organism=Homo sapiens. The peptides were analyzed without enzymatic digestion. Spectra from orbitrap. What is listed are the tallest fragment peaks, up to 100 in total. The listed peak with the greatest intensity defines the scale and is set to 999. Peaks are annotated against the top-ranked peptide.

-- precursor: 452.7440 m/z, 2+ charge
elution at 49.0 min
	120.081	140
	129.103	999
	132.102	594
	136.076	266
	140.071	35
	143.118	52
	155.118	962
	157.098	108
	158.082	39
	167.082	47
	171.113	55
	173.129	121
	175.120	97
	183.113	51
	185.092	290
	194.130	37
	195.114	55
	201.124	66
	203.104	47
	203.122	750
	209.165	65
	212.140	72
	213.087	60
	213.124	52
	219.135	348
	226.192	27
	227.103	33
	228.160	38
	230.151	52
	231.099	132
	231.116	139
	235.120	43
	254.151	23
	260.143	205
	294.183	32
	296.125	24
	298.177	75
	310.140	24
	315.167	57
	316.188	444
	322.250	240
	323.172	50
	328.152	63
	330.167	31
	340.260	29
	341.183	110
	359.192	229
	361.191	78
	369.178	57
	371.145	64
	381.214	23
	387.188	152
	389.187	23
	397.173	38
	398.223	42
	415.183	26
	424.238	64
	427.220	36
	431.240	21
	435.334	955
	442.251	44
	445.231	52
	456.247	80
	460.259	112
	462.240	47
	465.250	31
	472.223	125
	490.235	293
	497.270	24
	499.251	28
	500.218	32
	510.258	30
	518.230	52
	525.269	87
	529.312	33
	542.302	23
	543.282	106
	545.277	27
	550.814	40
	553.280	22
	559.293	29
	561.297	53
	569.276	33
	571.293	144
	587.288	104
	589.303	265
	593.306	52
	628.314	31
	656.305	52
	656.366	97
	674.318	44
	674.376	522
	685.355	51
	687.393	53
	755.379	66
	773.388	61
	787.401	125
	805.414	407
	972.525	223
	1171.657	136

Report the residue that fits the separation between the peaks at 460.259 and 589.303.
Measured gap 129.044 versus residue mass 129.043: a match to glutamate (E).

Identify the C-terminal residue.
The residue is leucine or isoleucine (L/I).

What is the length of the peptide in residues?
8 residues in total.

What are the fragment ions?
mz,ion
132.102,y1
219.135,y2
316.188,y3
445.231,y4
674.376,y6
805.414,y7
231.116,b2
460.259,b4
589.303,b5
773.388,b7
201.124,y2-H2O
298.177,y3-H2O
427.220,y4-H2O
656.366,y6-H2O
787.401,y7-H2O
442.251,b4-H2O
571.293,b5-H2O
755.379,b7-H2O
203.122,a2
310.140,int. TEP-H2O
328.152,int. TEP
341.183,int. KTE-H2O
359.192,int. KTE
361.191,int. MKT
415.183,int. TEPS
456.247,int. KTEP
490.235,int. MKTE

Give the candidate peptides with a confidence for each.
VMKTEPSI
Confidence: 0.99
Not ruled out: none close

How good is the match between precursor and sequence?
The computed m/z is 452.7441; the error is therefore -0.1 ppm.